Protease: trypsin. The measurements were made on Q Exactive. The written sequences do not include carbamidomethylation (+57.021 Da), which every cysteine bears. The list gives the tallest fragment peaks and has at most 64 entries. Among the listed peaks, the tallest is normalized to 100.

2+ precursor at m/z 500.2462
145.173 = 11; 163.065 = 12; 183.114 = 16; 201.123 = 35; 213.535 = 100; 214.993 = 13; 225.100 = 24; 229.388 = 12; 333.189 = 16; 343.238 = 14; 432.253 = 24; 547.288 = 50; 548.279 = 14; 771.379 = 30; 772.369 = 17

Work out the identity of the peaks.
* 333.189 = y3
* 432.253 = y4
* 547.288 = y5
* 771.379 = y7
* 201.123 = a2

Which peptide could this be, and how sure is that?
EVSHDVTGR
Conf.: 99%
Other contenders: none

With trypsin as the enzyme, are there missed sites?
The peptide contains none.

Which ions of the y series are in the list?
y3, y4, y5 and y7.

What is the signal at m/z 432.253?
m/z 432.253: y4, the last 4 residues (VTGR), charge 1+.

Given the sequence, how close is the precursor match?
The theoretical value, m/z 500.2463, yields a relative error of -0.3 ppm.